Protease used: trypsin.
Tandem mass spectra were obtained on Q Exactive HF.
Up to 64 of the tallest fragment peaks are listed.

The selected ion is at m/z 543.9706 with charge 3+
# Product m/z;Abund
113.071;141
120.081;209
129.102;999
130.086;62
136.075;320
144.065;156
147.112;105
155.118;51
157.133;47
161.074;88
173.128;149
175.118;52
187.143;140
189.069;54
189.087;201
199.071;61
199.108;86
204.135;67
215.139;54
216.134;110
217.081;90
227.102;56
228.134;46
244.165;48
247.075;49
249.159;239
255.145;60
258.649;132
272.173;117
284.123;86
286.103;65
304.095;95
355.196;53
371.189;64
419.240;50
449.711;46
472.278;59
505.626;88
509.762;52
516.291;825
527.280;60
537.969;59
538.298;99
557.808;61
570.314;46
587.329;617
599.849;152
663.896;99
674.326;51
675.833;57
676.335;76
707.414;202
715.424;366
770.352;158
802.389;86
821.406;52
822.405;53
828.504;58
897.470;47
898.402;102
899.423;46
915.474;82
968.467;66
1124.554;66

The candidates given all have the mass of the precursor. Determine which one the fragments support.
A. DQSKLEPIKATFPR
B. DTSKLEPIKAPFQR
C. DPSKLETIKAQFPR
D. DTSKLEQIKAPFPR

D, that is, DTSKLEQIKAPFPR. Counting the matched b and y ions gives 3 for A, 6 for B, 3 for C and 16 for D.

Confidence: near certain, 99%
Fragment matches:
- 120.081: imm F
- 175.118: y(1)
- 189.087: a(2)
- 199.071: b(2)-H2O
- 216.134: int SK
- 217.081: b(2)
- 255.145: y(2)-NH3
- 258.649: y(4)(2+)
- 272.173: y(2)
- 286.103: b(3)-H2O
- 371.189: int LEQ
- 419.240: y(3)
- 505.626: y(13)(3+)
- 516.291: y(4)
- 527.280: b(5)-H2O
- 537.969: precursor-H2O(3+)
- 538.298: precursor-NH3(3+)
- 557.808: b(10)(2+)
- 587.329: y(5)
- 599.849: y(10)(2+)
- 663.896: y(11)(2+)
- 674.326: b(6)
- 707.414: y(12)(2+)
- 715.424: y(6)
- 802.389: b(7)
- 828.504: y(7)
- 897.470: b(8)-H2O
- 915.474: b(8)